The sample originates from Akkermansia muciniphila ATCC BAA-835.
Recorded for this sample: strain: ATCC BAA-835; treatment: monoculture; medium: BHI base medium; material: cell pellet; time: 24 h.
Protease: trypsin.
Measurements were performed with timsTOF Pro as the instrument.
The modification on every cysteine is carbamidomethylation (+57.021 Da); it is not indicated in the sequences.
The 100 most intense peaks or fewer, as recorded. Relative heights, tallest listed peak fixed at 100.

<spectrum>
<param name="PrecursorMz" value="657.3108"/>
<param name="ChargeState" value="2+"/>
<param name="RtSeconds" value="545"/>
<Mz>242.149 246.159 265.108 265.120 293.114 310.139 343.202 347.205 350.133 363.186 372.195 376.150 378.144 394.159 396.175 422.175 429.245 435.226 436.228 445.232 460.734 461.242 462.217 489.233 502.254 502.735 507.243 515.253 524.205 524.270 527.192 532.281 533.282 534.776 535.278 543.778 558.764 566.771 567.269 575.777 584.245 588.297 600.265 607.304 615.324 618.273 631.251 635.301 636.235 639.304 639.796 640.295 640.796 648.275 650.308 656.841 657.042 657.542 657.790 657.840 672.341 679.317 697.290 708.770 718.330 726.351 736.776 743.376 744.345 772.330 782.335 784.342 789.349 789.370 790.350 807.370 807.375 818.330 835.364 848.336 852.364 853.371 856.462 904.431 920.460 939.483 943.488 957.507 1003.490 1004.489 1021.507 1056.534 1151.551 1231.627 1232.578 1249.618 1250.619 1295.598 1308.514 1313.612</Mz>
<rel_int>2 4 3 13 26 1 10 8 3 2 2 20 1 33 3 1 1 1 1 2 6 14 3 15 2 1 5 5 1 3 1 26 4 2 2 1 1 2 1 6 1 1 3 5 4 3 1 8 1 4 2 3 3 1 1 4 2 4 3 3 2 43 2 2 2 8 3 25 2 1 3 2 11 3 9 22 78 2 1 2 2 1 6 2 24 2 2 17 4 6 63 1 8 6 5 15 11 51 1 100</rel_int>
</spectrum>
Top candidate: YETIQM(ox)ANTAR [0.99]
Monoisotopic mass: 1312.6082 Da; Bonds covered: 8 of 10; Species: Akkermansia muciniphila; Precursor neutral mass: 1312.607 Da
Peak assignments:
1313.612 precursor+
807.375 y7+
1021.507 y9+
679.317 y6+
394.159 b3+
293.114 b2+
532.281 y5+
743.376 y7-CH4SO+
920.460 y8+
376.150 b3-H2O+
957.507 y9-CH4SO+
489.233 b4-H2O+
461.242 y4+
265.120 a2+
635.301 b5+
347.205 y3+
460.734 y8++
856.462 y8-CH4SO+
1004.489 y9-NH3+
575.777 y10++
507.243 b4+
607.304 a5+
515.253 y5-NH3+
533.282 y5+ M+1
1003.490 y9-H2O+
782.335 b6+
789.370 y7-H2O+
618.273 b5-NH3+
502.254 y9-H2O++
566.771 y10-H2O++
242.149 IQ internal
835.364 b7-H2O+
567.269 y10-H2O++ M+1
543.778 y10-CH4SO++